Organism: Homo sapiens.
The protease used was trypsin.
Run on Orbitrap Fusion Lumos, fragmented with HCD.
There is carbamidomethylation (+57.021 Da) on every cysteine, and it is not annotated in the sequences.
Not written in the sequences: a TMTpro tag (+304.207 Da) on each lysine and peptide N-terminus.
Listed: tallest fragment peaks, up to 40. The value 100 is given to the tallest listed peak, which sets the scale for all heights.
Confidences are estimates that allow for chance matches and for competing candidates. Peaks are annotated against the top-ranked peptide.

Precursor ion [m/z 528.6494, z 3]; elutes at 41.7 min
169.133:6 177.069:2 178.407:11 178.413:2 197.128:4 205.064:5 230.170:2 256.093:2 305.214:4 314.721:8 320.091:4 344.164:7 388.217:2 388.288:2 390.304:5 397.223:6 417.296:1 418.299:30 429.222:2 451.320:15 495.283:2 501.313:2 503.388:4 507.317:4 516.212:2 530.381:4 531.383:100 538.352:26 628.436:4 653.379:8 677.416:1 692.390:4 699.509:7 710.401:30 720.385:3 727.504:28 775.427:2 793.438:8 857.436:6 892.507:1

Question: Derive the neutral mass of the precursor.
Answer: M = (m/z − 1.00728) × 3 = 1582.926 Da.

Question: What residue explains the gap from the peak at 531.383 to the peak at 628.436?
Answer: Difference 97.053, in line with proline (P) (residue mass 97.053).

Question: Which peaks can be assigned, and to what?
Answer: y1 (451.320) | y2 (538.352) | y3 (653.379) | y4 (710.401) | y5 (857.436) | y5^2 (429.222) | b1 (418.299) | b2 (531.383) | b3 (628.436) | b4 (727.504) | y4-18 (692.390) | y5-64 (793.438) | y5-64^2 (397.223) | y6-64 (892.507) | a1 (390.304) | a2 (503.388) | a4 (699.509) | precursor-64^3 (507.317) | internal PV-28 (169.133) | internal M(ox)G-28 (177.069) | internal PV (197.128) | internal M(ox)G (205.064) | internal M(ox)GD (320.091) | internal PVM(ox) (344.164) | internal PVM(ox)GD (516.212) | tag ion (305.214)

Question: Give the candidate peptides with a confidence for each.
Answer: LLPVM(ox)GDSK - 99%

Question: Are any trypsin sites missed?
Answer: Missed cleavages: none.